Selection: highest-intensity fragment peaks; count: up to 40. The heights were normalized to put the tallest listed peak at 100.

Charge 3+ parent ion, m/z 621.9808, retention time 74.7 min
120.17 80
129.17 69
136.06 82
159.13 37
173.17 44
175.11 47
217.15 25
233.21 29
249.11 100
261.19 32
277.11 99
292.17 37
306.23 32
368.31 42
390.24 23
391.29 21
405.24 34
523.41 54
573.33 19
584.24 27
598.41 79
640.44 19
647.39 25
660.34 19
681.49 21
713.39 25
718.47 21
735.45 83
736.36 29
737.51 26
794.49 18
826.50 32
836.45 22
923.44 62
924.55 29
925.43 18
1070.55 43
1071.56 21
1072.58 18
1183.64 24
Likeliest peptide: FELYQLFSTPDYGKR, 99%
Modifications: none; Formula: C88H126N20O25; Calculated mass: 1862.9203 Da; Precursor error: +0.1 ppm; Share of listed intensity explained: 58%; Bonds covered: 10 of 14; From protein: E3 ubiquitin-protein ligase UBR2 (Ubr2, Q6WKZ8); Organism: Mus musculus; Observed mass: 1862.921 Da; Order taken from the database: Y4-Q5, P10-D11, Y12-K14
Peak identities:
120.17 80 imm(F)
129.17 69 unknown
136.06 82 imm(Y)
159.13 37 unknown
173.17 44 unknown
175.11 47 y1+
217.15 25 unknown
233.21 29 unknown
249.11 100 a2+
261.19 32 unknown
277.11 99 b2+
292.17 37 unknown
306.23 32 unknown
368.31 42 y6++
390.24 23 b3+
391.29 21 unknown
405.24 34 unknown
523.41 54 y4+
573.33 19 y14+++
584.24 27 unknown
598.41 79 unknown
640.44 19 unknown
647.39 25 y11-H2O++
660.34 19 unknown
681.49 21 unknown
713.39 25 unknown
718.47 21 unknown
735.45 83 y6+
736.36 29 y6+ isotope
737.51 26 unknown
794.49 18 b6+ or y13++
826.50 32 unknown
836.45 22 y7+
923.44 62 y8+
924.55 29 y8+ isotope
925.43 18 unknown
1070.55 43 y9+
1071.56 21 y9+ isotope
1072.58 18 unknown
1183.64 24 y10+

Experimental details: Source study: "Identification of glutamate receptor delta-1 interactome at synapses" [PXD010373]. This sample is of Mus musculus origin. The study maps proteins that bind the glutamate receptor delta-1 (GluD1) at developing synapses, to explain how it organises inhibitory synapses. GluD1 was immunoprecipitated from synaptic membrane fractions of postnatal day 15 mouse brains in three independent replicates, each compared with a control pull-down using total rabbit IgG. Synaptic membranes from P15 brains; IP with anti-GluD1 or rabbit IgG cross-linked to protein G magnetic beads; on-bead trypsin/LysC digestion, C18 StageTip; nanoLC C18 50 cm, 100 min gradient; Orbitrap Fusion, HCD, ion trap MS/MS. Sample conditions: strain: Swiss; material: brain synaptic membrane fraction; time: postnatal day 15; extract: immunoprecipitation, on-bead tryptic digest. Cleaved with trypsin. Which instrument and fragmentation? Orbitrap Fusion Lumos and HCD. Fragment masses are of low resolution, good to about 0.5 m/z.